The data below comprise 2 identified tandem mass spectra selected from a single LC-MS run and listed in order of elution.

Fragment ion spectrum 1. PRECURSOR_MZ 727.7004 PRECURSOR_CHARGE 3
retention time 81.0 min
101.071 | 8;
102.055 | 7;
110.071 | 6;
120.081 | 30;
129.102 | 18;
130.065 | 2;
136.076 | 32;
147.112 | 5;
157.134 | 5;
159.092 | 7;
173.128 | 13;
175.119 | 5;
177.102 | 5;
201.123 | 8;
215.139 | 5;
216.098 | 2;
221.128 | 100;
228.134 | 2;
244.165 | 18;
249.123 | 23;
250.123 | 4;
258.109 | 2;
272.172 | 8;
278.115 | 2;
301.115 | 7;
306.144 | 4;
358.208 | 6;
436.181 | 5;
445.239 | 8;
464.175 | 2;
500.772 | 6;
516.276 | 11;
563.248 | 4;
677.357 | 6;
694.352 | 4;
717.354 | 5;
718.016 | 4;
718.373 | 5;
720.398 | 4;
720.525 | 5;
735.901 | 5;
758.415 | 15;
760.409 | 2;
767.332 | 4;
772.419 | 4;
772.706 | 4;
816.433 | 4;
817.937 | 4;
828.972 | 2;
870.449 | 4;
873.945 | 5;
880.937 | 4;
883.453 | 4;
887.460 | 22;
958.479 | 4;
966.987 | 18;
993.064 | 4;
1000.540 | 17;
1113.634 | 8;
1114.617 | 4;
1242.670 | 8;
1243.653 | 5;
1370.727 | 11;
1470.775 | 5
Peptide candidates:
1. TFGENYVQELLEKASN[Deamidated]PKI 90%
Chemical formula: C98H153N23O33
Precursor error: -9.5 ppm
Backbone bonds with an ion: 9 of 18
Taxon: Homo sapiens
Precursor neutral mass: 2180.079 Da
Ions assigned: 120.081 is imm(F), 136.076 is imm(Y), 221.128 is a2, 249.123 is b2, 306.144 is b3, 500.772 is y9++, 677.357 is y12-NH3++, 758.415 is y7, 870.449 is y8-NH3, 873.945 is y15++, 887.460 is y8, 958.479 is y17-NH3++, 966.987 is y17++, 1000.540 is y9, 1113.634 is y10, 1242.670 is y11, 1370.727 is y12

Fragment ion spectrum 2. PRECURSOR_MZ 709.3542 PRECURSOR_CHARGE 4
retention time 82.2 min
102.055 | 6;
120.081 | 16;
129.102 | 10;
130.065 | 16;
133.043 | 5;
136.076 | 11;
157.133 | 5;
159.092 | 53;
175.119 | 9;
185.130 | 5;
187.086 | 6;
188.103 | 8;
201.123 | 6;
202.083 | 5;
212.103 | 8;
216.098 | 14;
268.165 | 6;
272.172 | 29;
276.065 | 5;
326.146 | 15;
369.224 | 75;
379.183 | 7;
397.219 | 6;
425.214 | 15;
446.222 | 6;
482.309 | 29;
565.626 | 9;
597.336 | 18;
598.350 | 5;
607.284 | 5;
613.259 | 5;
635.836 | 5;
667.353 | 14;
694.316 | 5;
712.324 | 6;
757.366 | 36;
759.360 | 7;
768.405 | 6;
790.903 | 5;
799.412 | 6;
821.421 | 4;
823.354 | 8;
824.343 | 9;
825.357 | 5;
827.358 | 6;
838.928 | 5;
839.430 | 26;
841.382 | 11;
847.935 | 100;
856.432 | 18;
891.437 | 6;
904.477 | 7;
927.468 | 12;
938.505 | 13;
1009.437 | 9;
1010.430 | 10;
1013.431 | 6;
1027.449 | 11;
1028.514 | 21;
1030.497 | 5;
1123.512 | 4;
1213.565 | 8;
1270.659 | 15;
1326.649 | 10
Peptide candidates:
1. [Acetyl]-KNSSYFADWLPNNVKTAVC[Carbamidomethyl]DIPPR 85%
2. another sequence or form 15%
Chemical formula: C127H192N34O38S
Precursor error: +0.7 ppm
Backbone bonds with an ion: 10 of 23
Taxon: Homo sapiens
Precursor neutral mass: 2833.388 Da
Ions assigned: 120.081 is imm(F), 133.043 is imm(C(cam)), 136.076 is imm(Y), 159.092 is imm(W), 175.119 is y1, 202.083 is int. NS, 212.103 is int. PN, 272.172 is y2, 276.065 is int. C[Carbamidomethyl]D, 326.146 is int. PNN, 369.224 is y3, 379.183 is y6++, 425.214 is int. PNNV, 482.309 is y4, 597.336 is y5, 757.366 is y6, 790.903 is y14++, 823.354 is b7-NH3, 856.432 is y7, 927.468 is y8, 1028.514 is y9

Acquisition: The sample analysed here came from Homo sapiens. Experimental condition: extract: K-GG peptide immunoprecipitation; dose: 10 mg protein input. How were the ions fragmented? By HCD.